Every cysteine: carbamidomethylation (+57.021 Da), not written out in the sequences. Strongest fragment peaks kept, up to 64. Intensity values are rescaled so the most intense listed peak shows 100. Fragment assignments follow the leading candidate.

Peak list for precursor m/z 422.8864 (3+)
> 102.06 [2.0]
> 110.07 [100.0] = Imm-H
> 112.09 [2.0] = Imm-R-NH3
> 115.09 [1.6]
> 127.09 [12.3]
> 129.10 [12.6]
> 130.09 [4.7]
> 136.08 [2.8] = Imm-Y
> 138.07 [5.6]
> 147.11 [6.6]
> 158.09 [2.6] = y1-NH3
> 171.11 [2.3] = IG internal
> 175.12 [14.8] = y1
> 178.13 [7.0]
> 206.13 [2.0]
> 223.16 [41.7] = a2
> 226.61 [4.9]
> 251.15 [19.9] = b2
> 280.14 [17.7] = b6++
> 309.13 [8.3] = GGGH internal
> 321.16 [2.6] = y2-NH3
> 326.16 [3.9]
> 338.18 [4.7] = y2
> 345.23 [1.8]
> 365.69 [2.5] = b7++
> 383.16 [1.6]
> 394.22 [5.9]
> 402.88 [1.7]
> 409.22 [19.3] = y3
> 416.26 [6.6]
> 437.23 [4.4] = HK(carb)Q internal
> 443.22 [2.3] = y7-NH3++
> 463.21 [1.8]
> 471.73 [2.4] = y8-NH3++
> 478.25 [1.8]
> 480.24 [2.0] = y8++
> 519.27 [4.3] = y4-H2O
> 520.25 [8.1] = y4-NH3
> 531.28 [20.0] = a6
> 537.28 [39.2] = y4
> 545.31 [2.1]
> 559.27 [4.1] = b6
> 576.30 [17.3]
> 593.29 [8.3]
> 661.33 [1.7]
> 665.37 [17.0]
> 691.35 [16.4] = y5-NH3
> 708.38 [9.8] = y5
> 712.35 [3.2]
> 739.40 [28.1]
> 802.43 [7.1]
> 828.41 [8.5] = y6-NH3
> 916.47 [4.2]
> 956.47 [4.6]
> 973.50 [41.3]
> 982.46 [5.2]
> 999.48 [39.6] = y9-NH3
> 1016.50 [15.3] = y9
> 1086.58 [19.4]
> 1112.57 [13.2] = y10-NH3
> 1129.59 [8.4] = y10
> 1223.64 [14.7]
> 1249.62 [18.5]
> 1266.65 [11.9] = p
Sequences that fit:
1. HIGGGHK(carb)QAYR, strong
Chemical formula: C54H83N21O15
Theoretical neutral mass: 1265.6378 Da
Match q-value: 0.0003
Organism: Enterobacter cloacae
Precursor neutral mass: 1265.637 Da
Order taken from the database: G4-H6

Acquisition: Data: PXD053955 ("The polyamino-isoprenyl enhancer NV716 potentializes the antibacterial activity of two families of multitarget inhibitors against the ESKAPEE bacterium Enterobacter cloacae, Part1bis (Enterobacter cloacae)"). Sample: Enterobacter cloacae. Cells treated overnight with probe plus NV716 were bead-lysed, clicked to desthiobiotin-PEG3-azide and enriched on streptavidin. Proteins ran briefly into a NuPAGE gel and were trypsin digested. LC-MS/MS ran on a Q Exactive Plus with HCD, label-free quantification. Conditions of this sample: strain: ATCC 23355; material: cell lysate; extract: streptavidin enrichment of click-labelled proteins. Digestion was done with trypsin. Note that the instrument was Q Exactive Plus. Fragments with a clear isotope pattern were recalculated as singly charged ions.